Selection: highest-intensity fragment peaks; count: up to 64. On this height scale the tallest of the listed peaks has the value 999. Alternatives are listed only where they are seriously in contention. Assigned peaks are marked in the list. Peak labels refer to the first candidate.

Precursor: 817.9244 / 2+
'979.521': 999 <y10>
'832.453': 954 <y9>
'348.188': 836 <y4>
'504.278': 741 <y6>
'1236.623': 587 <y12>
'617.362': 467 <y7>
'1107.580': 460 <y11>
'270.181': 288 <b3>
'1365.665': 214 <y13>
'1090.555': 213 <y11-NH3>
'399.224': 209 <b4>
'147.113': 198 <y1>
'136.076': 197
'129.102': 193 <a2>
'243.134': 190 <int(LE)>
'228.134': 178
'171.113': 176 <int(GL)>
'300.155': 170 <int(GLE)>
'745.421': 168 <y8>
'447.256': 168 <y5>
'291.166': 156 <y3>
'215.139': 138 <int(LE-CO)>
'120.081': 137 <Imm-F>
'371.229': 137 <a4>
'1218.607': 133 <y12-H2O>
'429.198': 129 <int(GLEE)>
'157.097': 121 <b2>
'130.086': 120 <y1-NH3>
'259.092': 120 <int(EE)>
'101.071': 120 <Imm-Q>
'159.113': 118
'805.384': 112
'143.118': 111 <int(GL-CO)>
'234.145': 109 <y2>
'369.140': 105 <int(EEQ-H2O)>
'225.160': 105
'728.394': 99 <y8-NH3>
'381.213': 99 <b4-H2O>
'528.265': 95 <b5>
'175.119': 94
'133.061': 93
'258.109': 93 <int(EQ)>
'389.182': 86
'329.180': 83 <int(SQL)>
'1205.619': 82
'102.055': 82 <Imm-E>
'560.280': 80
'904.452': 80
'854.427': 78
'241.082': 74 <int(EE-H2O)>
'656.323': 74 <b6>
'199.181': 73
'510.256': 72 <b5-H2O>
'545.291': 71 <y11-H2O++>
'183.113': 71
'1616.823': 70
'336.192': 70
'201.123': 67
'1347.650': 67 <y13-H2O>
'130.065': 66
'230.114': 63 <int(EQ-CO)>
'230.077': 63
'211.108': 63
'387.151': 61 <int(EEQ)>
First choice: VGLEEQFSQLGVGGSK
ID confidence: almost certain, 99%
Modifications: none
Chemical formula: C71H115N19O25
Calculated monoisotopic mass: 1633.8312 Da
Precursor error: +1.9 ppm
Backbone bonds with an ion: 14 of 15

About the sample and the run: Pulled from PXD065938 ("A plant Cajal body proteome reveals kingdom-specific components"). The sample was sourced from Nicotiana benthamiana. Sample details: material: leaf; extract: streptavidin-enriched biotinylated proteins; treatment: biotin labelling; method: Q Exactive HF, top7; pooled peak list. Proteins were proteolysed with trypsin. Note that fragments of known charge are reported as if singly charged.